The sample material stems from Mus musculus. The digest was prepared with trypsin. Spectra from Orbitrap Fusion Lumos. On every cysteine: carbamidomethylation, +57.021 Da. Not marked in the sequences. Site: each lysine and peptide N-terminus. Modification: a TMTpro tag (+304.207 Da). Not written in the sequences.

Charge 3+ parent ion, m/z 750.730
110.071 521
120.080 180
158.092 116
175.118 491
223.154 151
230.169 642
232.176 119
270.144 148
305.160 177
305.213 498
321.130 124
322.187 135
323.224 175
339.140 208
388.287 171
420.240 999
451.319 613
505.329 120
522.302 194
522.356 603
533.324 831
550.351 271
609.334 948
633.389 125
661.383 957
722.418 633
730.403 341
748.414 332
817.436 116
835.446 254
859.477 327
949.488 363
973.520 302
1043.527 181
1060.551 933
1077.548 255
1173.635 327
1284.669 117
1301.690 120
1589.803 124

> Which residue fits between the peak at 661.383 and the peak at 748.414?
Here the gap is 87.031, a match for serine (S) with its residue mass of 87.032.

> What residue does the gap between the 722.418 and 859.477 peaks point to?
That is a gap of 137.059, so it matches histidine (H) (residue mass 137.059).

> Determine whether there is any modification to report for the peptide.
No reportable modification.

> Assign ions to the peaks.
- imm H, 110.07
- imm F, 120.08
- y_1-NH3, 158.09
- y_1, 175.12
- y_2-NH3, 305.16
- intact tag, 305.21
- SNH-H2O internal, 321.13
- y_2, 322.19
- SNH internal, 339.14
- b_1, 420.24
- a_2, 505.33
- y_4, 522.30
- b_2, 533.32
- y_5, 609.33
- a_3, 633.39
- b_3, 661.38
- y_6, 722.42
- b_4-H2O, 730.40
- b_4, 748.41
- b_5-H2O, 817.44
- b_5, 835.45
- y_7, 859.48
- b_6, 949.49
- y_8, 973.52
- y_9-NH3, 1043.53
- y_9, 1060.55
- b_7, 1077.55
- y_10, 1173.64
- y_11-NH3, 1284.67
- y_11, 1301.69
- y_14, 1589.80

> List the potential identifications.
* DLQSSNQLSNHISSLFR - 0.99

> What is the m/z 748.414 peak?
What appears at m/z 748.414 is b_4, namely the first 4 residues (DLQS), charge 1+.

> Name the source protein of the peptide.
Glucose-6-phosphate 1-dehydrogenase 2 (G6pd2, P97324), residues 176 to 192; the same sequence is also encoded elsewhere (other genes: 1).

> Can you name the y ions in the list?
y1, y2, y4, y5, y6, y7, y8, y9, y10, y11 and y14.